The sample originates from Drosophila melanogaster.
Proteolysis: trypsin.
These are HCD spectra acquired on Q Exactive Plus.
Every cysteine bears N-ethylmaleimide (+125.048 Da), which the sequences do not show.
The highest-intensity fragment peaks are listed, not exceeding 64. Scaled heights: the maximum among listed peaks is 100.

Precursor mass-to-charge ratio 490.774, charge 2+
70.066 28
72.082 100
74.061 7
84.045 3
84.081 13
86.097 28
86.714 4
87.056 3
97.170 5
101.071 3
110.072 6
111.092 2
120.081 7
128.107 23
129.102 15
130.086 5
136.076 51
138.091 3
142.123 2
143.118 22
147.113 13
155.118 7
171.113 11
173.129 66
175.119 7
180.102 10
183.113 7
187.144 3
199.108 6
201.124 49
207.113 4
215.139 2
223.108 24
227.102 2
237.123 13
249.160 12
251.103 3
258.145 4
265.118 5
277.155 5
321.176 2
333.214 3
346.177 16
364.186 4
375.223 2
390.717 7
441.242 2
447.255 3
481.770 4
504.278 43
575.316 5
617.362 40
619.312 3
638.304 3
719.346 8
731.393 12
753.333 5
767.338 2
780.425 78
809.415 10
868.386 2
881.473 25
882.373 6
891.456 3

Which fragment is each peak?
mz,ion
147.113,y1
333.214,y3
447.255,y4
504.278,y5
617.362,y6
780.425,y7
390.717,y7 2+
881.473,y8
441.242,y8 2+
201.124,b2
364.186,b3
129.102,y1-H2O
130.086,y1-NH3
183.113,b2-H2O
346.177,b3-H2O
173.129,a2
481.770,p-H2O 2+
143.118,internal LG-CO
171.113,internal LG
237.123,internal TY-CO
249.160,internal YL-CO
265.118,internal TY
277.155,internal YL
72.082,imm V
74.061,imm T
84.081,imm K-NH3
86.097,imm L/I
87.056,imm N
136.076,imm Y

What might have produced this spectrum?
VTYLGNSVK - 99%

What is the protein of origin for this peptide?
Karst, isoform E (kst, A8JNJ6), residues 1190 to 1198.

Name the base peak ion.
The ion observed at m/z 72.082 is imm V. It represents the immonium ion of valine.

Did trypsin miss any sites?
There are none.

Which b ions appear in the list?
b2 and b3.